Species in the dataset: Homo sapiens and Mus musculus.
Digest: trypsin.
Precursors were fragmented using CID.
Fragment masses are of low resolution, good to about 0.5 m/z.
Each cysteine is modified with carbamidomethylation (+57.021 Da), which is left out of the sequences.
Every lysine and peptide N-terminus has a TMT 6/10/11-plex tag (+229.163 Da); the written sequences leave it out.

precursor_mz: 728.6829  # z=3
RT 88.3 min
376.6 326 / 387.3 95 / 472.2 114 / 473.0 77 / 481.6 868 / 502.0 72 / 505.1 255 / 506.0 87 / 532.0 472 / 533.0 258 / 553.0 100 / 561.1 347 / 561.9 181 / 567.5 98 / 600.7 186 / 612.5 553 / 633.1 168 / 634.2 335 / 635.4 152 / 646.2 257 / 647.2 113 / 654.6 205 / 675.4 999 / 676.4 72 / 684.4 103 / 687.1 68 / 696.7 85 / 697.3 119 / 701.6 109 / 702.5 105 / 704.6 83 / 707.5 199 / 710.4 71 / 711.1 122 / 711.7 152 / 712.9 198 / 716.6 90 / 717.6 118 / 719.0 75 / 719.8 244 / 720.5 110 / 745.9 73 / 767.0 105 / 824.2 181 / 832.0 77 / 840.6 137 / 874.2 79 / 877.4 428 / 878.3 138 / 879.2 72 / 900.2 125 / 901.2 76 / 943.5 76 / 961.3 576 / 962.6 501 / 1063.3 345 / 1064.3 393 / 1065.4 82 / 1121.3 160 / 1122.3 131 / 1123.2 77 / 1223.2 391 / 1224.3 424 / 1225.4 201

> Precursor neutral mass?
2183.027 Da, the result of (m/z minus 1.00728) times 3.

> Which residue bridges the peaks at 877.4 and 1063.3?
Observed difference: 185.9. Matching residue: tryptophan (W). Residue mass: 186.1.

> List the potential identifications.
TCEVSAWCPTEEEK - 0.99

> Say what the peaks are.
m/z 505.1: y2
m/z 506.0: y2 M+1
m/z 532.0: b7(2+)
m/z 561.1: y7(2+)
m/z 612.5: b8(2+)
m/z 634.2: y3
m/z 654.6: y8(2+)
m/z 711.1: b10(2+)
m/z 719.0: b4
m/z 840.6: b12(2+)
m/z 877.4: b6
m/z 878.3: b6 M+1
m/z 943.5: y6-18
m/z 961.3: y6
m/z 1063.3: b7
m/z 1121.3: y7
m/z 1122.3: y7 M+1
m/z 1223.2: b8

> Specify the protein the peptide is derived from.
P2X purinoceptor 7 (P2rx7, Q9Z1M0, Mus musculus), residues 161 to 174.

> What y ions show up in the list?
y2, y3, y6, y7 and y8.

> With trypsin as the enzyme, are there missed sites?
None were missed.